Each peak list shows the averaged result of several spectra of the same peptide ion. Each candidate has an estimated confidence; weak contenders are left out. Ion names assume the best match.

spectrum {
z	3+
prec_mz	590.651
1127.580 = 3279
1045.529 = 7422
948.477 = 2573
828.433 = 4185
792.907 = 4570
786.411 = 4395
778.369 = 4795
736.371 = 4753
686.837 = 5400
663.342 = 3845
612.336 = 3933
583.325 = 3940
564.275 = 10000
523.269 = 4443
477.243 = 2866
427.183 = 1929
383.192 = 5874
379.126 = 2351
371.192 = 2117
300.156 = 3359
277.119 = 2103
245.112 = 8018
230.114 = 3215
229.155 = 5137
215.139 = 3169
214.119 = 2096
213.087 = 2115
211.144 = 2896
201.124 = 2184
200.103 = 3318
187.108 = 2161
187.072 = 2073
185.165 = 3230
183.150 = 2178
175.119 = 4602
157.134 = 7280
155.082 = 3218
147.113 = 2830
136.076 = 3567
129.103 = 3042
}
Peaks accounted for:
175.119  y(1) +R
477.243  y(4) +SQS
564.275  y(5) +S
663.342  y(6) +V
778.369  y(7) +D
948.477  y(9) +GL
1045.529  y(10) +P
523.269  y(10) 2+
187.072  b(2) +DA
300.156  b(3) +L
371.192  b(4) +A
612.336  b(6) +QL
383.192  int(PGLD)
Peptide: DALAQLIPGLDVSSQSR, 99%
Chemical formula: C75H128N22O27; Monoisotopic mass: 1768.9319 Da; Explained intensity: 37%; Cleavages seen: 11 of 16

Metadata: Taxon: Escherichia coli. Fragmented by HCD.